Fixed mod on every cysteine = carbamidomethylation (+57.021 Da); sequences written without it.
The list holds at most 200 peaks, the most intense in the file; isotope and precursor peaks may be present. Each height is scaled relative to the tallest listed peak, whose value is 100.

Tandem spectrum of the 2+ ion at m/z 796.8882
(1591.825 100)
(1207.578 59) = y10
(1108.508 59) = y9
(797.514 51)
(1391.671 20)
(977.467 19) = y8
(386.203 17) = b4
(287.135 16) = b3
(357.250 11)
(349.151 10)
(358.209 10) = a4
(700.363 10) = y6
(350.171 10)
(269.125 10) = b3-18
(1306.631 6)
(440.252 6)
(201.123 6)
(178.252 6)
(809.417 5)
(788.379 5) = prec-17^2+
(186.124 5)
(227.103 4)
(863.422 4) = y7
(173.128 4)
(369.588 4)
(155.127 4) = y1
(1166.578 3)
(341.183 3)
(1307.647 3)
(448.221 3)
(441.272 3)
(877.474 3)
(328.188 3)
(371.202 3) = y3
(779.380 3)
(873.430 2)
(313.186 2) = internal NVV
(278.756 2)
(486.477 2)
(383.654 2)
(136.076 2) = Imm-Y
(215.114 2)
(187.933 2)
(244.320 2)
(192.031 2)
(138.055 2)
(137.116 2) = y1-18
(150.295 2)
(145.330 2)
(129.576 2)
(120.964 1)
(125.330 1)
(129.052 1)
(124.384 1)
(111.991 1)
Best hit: ATNVVMNYSEIESK[Label:13C(6)15N(2)] (confidence 99%)
Theoretical neutral mass: 1591.7643 Da; Precursor error: -1.6 ppm; Share of listed intensity explained: 42%; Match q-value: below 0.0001; Source protein: Clathrin interactor 1 (CLINT1, Q14677); Taxon: Homo sapiens; Measured neutral mass: 1591.762 Da; Stretches of unproven order: A1-N3, S9-I11, E12-S13

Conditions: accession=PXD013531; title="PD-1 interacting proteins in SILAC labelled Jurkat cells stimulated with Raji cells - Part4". The origin of the sample is Homo sapiens. Sample details: strain: Jurkat T cells with heavy-labelled Raji B cells; material: PD-1-OST affinity-purified complexes from cell lysate; extract: Strep-Tactin affinity purification. Proteins were cut into peptides with trypsin. Instrument used: Orbitrap Fusion Lumos. Note that fragments of known charge are reported as if singly charged.